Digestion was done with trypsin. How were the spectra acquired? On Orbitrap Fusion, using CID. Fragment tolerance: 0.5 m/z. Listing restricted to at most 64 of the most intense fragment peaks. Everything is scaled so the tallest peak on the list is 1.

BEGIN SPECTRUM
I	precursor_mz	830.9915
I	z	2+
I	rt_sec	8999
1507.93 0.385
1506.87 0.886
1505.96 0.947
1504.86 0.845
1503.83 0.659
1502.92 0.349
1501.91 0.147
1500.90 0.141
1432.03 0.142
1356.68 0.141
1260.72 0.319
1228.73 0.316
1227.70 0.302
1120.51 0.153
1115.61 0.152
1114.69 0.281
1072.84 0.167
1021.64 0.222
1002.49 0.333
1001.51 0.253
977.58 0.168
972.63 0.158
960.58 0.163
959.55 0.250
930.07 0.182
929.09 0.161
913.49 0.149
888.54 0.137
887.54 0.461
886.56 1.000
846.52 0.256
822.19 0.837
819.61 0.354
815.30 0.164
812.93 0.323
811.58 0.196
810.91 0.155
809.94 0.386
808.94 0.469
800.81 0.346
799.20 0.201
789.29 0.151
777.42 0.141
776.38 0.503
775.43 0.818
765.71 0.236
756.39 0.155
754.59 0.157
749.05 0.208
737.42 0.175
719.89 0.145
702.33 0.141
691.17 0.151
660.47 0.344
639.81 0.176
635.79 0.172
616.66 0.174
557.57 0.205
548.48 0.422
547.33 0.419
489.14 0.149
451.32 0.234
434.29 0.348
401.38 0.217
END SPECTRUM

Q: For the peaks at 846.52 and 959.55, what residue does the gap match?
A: The distance between the peaks is 113.03, which fits the residue mass of leucine or isoleucine (L/I), 113.08.

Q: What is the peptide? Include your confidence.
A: (tmtpro)-ELIDALTAEILR
Reliability: 99%

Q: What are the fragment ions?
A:
y3: 401.38
b1: 434.29
b2: 547.33
b3: 660.47
y6: 702.33
b4: 775.43
b4 M+1: 776.38
precursor-H2O 2+: 822.19
b5: 846.52
y8: 886.56
y8 M+1: 887.54
b6: 959.55
b6 M+1: 960.58
y9: 1001.51
y10: 1114.69
y10 M+1: 1115.61
y11: 1227.70
b9: 1260.72

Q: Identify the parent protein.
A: Spindle and centriole-associated protein 1 (SPICE1, Q8N0Z3), residues 409 to 420.